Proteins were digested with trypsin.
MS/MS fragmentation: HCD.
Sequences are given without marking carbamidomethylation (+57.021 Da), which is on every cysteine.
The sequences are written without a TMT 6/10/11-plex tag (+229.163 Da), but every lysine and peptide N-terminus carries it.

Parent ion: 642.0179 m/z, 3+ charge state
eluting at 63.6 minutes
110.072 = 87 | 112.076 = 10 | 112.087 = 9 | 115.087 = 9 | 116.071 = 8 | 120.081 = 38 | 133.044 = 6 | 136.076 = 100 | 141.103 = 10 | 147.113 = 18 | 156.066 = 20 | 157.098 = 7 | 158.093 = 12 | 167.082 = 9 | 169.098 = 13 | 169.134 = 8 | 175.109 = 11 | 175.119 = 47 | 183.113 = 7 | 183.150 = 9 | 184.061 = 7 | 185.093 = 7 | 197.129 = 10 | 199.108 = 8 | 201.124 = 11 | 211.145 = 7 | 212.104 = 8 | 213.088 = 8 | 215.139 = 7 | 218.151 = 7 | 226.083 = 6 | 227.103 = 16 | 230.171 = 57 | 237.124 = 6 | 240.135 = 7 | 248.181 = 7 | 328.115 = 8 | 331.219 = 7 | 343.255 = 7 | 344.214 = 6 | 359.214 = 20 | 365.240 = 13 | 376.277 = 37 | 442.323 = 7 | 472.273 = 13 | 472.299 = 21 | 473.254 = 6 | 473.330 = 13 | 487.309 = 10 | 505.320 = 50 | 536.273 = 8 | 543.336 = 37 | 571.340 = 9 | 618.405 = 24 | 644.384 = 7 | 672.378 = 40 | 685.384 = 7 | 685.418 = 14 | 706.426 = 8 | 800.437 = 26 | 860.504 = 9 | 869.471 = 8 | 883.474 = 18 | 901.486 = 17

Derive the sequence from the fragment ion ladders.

The neutral mass of the precursor (m/z 642.0179, 3+) is 1923.032 Da.

y-ion ladder, read starting at the C-terminus, from H2O plus a proton (19.018):
y1 376.277: +357.259 = K(+229.16)
y2 505.320: +129.043 = E
y3 618.405: +113.085 = L/I
y5 860.504: +242.099 = a gap that fits N + Q (order open)
MH+ - last y ion: 1063.54 = a stretch that the mass alone does not identify

The b ladder begins at 1.007 (a proton) and is read from the N-terminus:
b1 359.214: +358.207 = E with the terminal +229.16
b2 472.299: +113.085 = L/I
b3 543.336: +71.037 = A
b4 672.378: +129.042 = E
b5 800.437: +128.059 = Q
b6 901.486: +101.049 = T

Given the precursor mass, the b ion at 901.486 and the y ion at 860.504 break bonds that are 163.06 apart: Y

From these steps alone: ELAEQTY(242.099 Da)LEK. L is written for L/I.

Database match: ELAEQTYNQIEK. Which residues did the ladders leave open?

242.099 = NQ (calculated 242.102)
Its calculated mass is 1923.036 Da, and the precursor gives 1923.032.

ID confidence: 0.99
Interpreted peaks: 376.277 -> y1, 505.320 -> y2, 618.405 -> y3, 860.504 -> y5, 359.214 -> b1, 472.299 -> b2, 543.336 -> b3, 672.378 -> b4, 800.437 -> b5, 901.486 -> b6, 487.309 -> y2-H2O, 883.474 -> b6-H2O, 331.219 -> a1, 644.384 -> a4, 136.076 -> Y immonium, 230.171 -> tag ion